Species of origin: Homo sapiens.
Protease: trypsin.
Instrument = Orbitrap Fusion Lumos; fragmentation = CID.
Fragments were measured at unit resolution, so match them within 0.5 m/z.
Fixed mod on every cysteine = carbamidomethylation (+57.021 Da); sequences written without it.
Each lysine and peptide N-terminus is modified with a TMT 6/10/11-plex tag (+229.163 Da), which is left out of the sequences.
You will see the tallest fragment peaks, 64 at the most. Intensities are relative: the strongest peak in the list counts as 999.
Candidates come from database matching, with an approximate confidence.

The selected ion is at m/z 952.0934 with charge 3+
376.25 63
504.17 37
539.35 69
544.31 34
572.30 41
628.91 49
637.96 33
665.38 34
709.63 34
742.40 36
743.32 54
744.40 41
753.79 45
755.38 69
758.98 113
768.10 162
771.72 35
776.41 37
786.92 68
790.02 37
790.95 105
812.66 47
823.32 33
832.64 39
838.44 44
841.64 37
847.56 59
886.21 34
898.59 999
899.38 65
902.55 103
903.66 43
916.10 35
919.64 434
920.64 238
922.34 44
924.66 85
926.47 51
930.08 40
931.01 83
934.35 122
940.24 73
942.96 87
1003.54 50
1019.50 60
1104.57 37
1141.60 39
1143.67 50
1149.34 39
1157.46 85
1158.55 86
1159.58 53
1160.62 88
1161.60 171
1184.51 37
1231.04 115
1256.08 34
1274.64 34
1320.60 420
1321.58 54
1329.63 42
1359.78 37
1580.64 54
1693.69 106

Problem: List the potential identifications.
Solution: CFCEDTDYPYLGTTM[Oxidation]DTYK - almost certain, 99%

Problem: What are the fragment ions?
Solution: y1 = 376.25, y2 = 539.35, y9-H2O^2 = 628.91, y9^2 = 637.96, y4 = 755.38, y11-H2O^2 = 758.98, y11^2 = 768.10, b10^2 = 790.95, b11-H2O^2 = 838.44, b11^2 = 847.56, y5 = 902.55, y5 M+1 = 903.66, b13^2 = 926.47, y6 = 1003.54, y7 = 1104.57, y8-H2O = 1143.67, b7 = 1157.46, b17^2 = 1158.55, y8 = 1161.60, b18-H2O^2 = 1231.04, y9 = 1274.64, b8 = 1320.60, b8 M+1 = 1321.58, b10 = 1580.64, b11 = 1693.69

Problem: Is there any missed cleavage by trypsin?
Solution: Missed cleavages: none.

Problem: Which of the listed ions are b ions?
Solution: b7, b8, b10, b11, b13 and b17.